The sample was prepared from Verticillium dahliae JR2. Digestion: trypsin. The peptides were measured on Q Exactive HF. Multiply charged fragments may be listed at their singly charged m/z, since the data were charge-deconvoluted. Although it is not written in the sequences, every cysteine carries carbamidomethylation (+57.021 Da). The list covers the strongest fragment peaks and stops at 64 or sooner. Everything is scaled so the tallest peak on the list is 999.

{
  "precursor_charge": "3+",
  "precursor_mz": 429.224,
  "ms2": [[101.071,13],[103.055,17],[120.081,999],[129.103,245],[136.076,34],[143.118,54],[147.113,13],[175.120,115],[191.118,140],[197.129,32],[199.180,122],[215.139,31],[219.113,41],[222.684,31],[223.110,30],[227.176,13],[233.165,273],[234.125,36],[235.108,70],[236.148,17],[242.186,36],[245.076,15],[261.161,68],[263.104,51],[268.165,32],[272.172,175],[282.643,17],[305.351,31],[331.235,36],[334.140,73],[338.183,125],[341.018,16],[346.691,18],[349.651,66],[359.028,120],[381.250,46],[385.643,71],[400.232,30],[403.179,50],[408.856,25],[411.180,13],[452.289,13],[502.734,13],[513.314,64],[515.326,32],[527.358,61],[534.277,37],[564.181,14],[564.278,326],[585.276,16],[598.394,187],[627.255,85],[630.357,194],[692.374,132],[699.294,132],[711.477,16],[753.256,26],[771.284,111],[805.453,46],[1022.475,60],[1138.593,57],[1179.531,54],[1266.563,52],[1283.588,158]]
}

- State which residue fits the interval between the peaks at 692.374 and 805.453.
  The gap comes to 113.079. The residue that fits is leucine or isoleucine (L/I), residue mass 113.084.

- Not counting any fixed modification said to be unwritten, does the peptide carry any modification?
  No.

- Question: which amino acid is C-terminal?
  R, that is, arginine.

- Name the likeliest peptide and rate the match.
  FADFIKPEYR - near certain, 99%

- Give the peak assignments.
  120.081: Imm-F
136.076: Imm-Y
175.120: y1
191.118: a2
219.113: b2
233.165: int(FI-CO)
235.108: int(DF-CO)
242.186: int(IK)
261.161: int(FI)
263.104: int(DF)
282.643: y4^2+
334.140: b3
338.183: y2
346.691: y5^2+
534.277: y8^2+
564.278: y4
692.374: y5
805.453: y6
1138.593: y9

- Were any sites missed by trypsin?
  None were missed.

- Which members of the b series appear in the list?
  b2 and b3.

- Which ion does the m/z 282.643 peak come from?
  At m/z 282.643: y4^2+, corresponding to the last 4 residues (PEYR), charge 2+.